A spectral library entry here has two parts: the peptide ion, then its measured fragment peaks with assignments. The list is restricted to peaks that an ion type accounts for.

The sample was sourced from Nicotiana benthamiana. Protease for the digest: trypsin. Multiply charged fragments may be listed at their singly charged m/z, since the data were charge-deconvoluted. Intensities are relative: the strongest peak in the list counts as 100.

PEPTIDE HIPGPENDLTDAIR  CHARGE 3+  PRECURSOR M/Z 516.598
102.0549:10% <Imm-E>;
110.0712:29% <Imm-H>;
175.1189:33% <y1+>;
223.1553:33% <a2+>;
251.1502:45% <b2+>;
359.2402:27% <y3+>;
405.2242:45% <b4+>;
474.2668:35% <y4+>;
575.3145:100% <y5+>;
631.3181:23% <b6+>;
688.3988:24% <y6+>;
860.3888:33% <b8+>;
917.4644:15% <y8+>;
1279.6274:8% <y12-H2O+>
Confidence: 99%

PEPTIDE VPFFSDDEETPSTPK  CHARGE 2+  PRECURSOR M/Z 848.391
120.0806:19% <Imm-F>;
129.1021:5% <y1-H2O+>;
147.1125:3% <y1+>;
169.1333:20% <a2+>;
197.1283:28% <b2+>;
217.1334:19% <internal-PF-CO>;
226.1548:5% <y2-H2O+>;
235.1077:1% <internal-FS>;
244.1654:37% <y2+>;
245.1283:26% <internal-PF>;
267.1487:7% <internal-FF-CO>;
295.1441:3% <internal-FF>;
326.1858:1% <b3-H2O+>;
344.1966:15% <b3+>;
345.2157:5% <y3+>;
392.1966:15% <internal-PFF>;
463.2703:8% <a4+>;
479.2283:3% <internal-PFFS>;
491.2649:9% <b4+>;
529.2975:33% <y5+>;
578.2958:3% <b5+>;
594.2561:5% <y11-H2O++>;
630.3450:11% <y6+>;
693.3248:3% <b6+>;
709.2809:4% <internal-PFFSDD>;
759.3868:7% <y7+>;
808.3502:4% <b7+>;
888.4293:9% <y8+>;
937.3911:3% <b8+>;
1003.4561:12% <y9+>;
1066.4302:5% <b9+>;
1118.4836:18% <y10+>;
1149.4722:6% <b10-H2O+>;
1167.4836:10% <b10+>;
1187.5015:3% <y11-H2O+>;
1205.5153:59% <y11+>;
1334.5691:4% <y12-H2O+>;
1335.5553:2% <y12-NH3+>;
1352.5830:63% <y12+>;
1434.6084:2% <b13-H2O+>;
1452.6147:3% <b13+>;
1481.6409:3% <y13-H2O+>;
1499.6516:42% <y13+>;
1578.6947:9% <y14-H2O+>;
1596.7039:100% <y14+>
Confidence: 99%

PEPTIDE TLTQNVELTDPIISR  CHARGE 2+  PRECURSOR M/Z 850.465
101.0708:7% <Imm-Q>;
173.1284:12% <internal-IS-CO>;
175.1188:7% <y1+>;
187.1440:24% <a2+>;
197.1280:3% <b2-H2O+>;
201.1232:8% <internal-IS>;
212.1032:2% <internal-TQ-H2O>;
214.1179:2% <internal-NV>;
215.1389:20% <b2+>;
227.1759:2% <internal-II>;
230.1133:17% <internal-TQ>;
243.1087:4% <internal-QN>;
262.1510:13% <y2+>;
298.1763:4% <b3-H2O+>;
316.1859:4% <b3+>;
342.1782:3% <internal-QNV>;
344.1568:10% <internal-TQN>;
375.2346:6% <y3+>;
426.2339:15% <b4-H2O+>;
443.2263:5% <internal-TQNV>;
444.2458:12% <b4+>;
540.2777:3% <b5-H2O+>;
541.2611:10% <b5-NH3+>;
558.2877:7% <b5+>;
585.3716:79% <y5+>;
639.3464:4% <b6-H2O+>;
640.3304:8% <b6-NH3+>;
657.3556:12% <b6+>;
700.3987:15% <y6+>;
768.3851:5% <b7-H2O+>;
801.4463:38% <y7+>;
914.5297:40% <y8+>;
1025.5594:10% <y9-H2O+>;
1043.5725:100% <y9+>;
1142.6414:36% <y10+>;
1239.6628:4% <y11-NH3+>;
1256.6844:45% <y11+>;
1366.7330:6% <y12-H2O+>;
1384.7448:8% <y12+>;
1485.7950:9% <y13+>
Confidence: 99%

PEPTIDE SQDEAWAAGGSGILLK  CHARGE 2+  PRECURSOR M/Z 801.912
101.0708:6% <Imm-Q>;
102.0548:4% <Imm-E>;
129.1021:14% <y1-H2O+>;
130.0861:7% <y1-NH3+>;
147.1127:17% <y1+>;
159.0914:9% <Imm-W>;
173.0920:6% <internal-EA-CO>;
199.0709:5% <b2-NH3+>;
201.0869:13% <internal-EA>;
216.0977:32% <b2+>;
244.0927:4% <internal-QD>;
245.0768:8% <internal-DE>;
260.1967:10% <y2+>;
314.0980:6% <b3-NH3+>;
316.1136:21% <internal-DEA>;
331.1245:20% <b3+>;
373.2808:16% <y3+>;
432.1720:4% <a4+>;
442.1567:7% <b4-H2O+>;
460.1665:11% <b4+>;
513.1930:10% <b5-H2O+>;
514.1765:5% <b5-NH3+>;
531.2037:16% <b5+>;
543.3858:6% <y5+>;
630.4182:5% <y6+>;
687.4404:10% <y7+>;
689.2881:5% <a6+>;
699.2701:6% <b6-H2O+>;
717.2853:9% <b6+>;
744.4611:55% <y8+>;
788.3191:10% <b7+>;
815.4977:70% <y9+>;
886.5351:100% <y10+>;
1072.6132:84% <y11+>;
1143.6519:32% <y12+>;
1272.6978:9% <y13+>;
1387.7209:29% <y14+>
Confidence: 99%